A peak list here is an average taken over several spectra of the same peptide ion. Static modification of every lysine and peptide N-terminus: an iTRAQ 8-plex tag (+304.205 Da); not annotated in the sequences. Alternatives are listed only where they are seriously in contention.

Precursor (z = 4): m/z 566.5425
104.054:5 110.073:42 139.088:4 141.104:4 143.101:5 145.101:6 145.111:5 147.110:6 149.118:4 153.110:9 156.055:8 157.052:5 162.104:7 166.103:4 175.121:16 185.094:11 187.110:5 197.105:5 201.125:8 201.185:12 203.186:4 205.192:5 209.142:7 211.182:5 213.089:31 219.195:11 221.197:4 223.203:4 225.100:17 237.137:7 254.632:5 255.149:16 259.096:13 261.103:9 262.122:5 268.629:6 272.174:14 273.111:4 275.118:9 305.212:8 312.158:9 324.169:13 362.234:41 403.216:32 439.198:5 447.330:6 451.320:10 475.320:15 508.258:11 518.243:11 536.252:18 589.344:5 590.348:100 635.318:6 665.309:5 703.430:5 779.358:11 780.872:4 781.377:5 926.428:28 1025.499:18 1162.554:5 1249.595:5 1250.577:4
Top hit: GIDIPDVSHVFNFDMPR, confident
Modifications: only the fixed ones
Monoisotopic mass: 2262.1410 Da
Backbone bonds with an ion: 14 of 16
Organism: Escherichia coli
Interpreted peaks: 175.121 -> y1 | 272.174 -> y2 | 403.216 -> y3 | 518.243 -> y4 | 665.309 -> y5 | 779.358 -> y6 | 926.428 -> y7 | 1025.499 -> y8 | 1162.554 -> y9 | 1249.595 -> y10 | 780.872 -> y13++ | 362.234 -> b1 | 475.320 -> b2 | 590.348 -> b3 | 703.430 -> b4 | 255.149 -> y2-NH3 | 447.330 -> a2 | 185.094 -> internal-PD-CO | 187.110 -> internal-VS | 197.105 -> internal-SH-CO | 209.142 -> internal-HV-CO | 213.089 -> internal-PD | 225.100 -> internal-SH | 237.137 -> internal-HV | 262.122 -> internal-FN | 312.158 -> internal-PDV | 324.169 -> internal-VSH | 439.198 -> internal-DVSH | 508.258 -> internal-VFNF | 536.252 -> internal-PDVSH | 635.318 -> internal-PDVSHV | 104.054 -> imm M | 110.073 -> imm H | 305.212 -> whole tag | 781.377 -> y13++ isotope

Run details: Organism(s): Escherichia coli. Fragmentation used: HCD.